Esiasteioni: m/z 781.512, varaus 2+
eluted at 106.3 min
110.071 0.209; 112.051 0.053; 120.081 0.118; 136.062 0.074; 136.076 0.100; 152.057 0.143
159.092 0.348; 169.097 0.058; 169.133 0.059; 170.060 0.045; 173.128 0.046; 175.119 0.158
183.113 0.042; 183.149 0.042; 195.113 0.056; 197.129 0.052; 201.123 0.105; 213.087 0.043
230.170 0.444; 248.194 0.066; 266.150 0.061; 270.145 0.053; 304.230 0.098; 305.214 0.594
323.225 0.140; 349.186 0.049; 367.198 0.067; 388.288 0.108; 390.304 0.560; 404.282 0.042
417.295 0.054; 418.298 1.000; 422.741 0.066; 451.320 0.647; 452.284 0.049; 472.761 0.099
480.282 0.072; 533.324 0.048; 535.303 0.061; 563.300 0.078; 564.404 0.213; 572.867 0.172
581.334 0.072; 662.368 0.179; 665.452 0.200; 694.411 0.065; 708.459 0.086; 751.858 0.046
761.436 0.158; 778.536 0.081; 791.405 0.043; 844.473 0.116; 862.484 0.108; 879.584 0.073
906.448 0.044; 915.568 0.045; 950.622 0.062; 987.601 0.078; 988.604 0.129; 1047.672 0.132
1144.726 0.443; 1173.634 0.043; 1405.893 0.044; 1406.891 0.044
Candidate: (tmtpro)-LPPATLTLK(tmtpro)
Confidence: confident, 99%
Other candidates: none in contention
PTMs: a TMTpro tag on the N-terminus and a TMTpro tag on K9
Molecular formula: C61[13C]14H130N12[15N]4O18
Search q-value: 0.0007
Protein match: LYR motif-containing protein 2 (LYRM2, Q9NU23)
Residues: 6-14
Protein's organism: Homo sapiens
Residues whose order the peaks leave open: none
Fragment annotation: 451.320 = y1, 564.404 = y2, 665.452 = y3, 778.536 = y4, 879.584 = y5, 950.622 = y6, 1047.672 = y7, 1144.726 = y8, 572.867 = y8(2+), 418.298 = b1, 390.304 = a1, 169.097 = PA internal, 195.113 = PP internal, 266.150 = PPA internal, 270.145 = PAT internal, 367.198 = PPAT internal, 480.282 = PPATL internal, 305.214 = tag ion

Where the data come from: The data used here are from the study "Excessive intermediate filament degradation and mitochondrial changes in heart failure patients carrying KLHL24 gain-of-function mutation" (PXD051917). This sample is of Homo sapiens origin. Cardiomyocytes were lysed in SDS, reduced, alkylated, digested with trypsin, labelled with TMTpro, pooled and split into 20 high-pH fractions. FFPE heart tissue was digested label-free. Both were run on nanoLC C18 with Orbitrap Exploris 480 DDA. Cleaved with trypsin. Spectra were acquired by HCD fragmentation; the instrument was Orbitrap Exploris 480.